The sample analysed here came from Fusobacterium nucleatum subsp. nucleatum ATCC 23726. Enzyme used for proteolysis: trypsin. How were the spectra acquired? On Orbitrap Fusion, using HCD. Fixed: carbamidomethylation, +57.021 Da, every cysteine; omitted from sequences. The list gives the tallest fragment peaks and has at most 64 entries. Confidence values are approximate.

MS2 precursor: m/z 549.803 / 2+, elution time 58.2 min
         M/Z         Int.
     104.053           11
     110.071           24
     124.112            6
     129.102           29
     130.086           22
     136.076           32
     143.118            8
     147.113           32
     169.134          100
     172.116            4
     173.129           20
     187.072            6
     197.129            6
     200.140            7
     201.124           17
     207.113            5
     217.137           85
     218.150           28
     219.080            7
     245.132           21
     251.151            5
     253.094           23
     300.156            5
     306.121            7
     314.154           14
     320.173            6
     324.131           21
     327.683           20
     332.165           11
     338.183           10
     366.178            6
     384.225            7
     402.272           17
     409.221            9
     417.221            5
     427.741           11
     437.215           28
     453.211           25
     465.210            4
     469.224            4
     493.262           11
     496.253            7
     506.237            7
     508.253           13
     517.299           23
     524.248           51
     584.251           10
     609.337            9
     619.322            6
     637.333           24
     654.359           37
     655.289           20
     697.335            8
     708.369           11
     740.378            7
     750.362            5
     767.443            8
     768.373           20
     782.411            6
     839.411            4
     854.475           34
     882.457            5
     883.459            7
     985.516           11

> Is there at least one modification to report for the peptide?
No, nothing to report.

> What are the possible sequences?
IMSLHDAIAK
How sure: near certain

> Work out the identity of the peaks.
ion	m/z
M immonium	104.053
H immonium	110.071
y1-18	129.102
y1-17	130.086
y1	147.113
internal DA	187.072
y2-18	200.140
y2-17	201.124
a2	217.137
y2	218.150
internal MS	219.080
b2	245.132
internal LH	251.151
internal HD	253.094
internal DAI	300.156
b3-18	314.154
internal SLH-18	320.173
internal HDA	324.131
y6(2+)	327.683
b3	332.165
internal SLH	338.183
internal LHD	366.178
y7(2+)	384.225
y4	402.272
y8(2+)	427.741
internal LHDA	437.215
internal SLHD	453.211
internal MSLH	469.224
y9(2+)	493.262
y5	517.299
y6-17	637.333
y6	654.359
b6	697.335
a7	740.378
b7-18	750.362
y7	767.443
b7	768.373
y8	854.475
y9	985.516

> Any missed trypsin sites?
None were missed.

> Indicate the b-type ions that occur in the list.
b2, b3, b6 and b7.

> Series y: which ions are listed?
y1, y2, y4, y5, y6, y7, y8 and y9.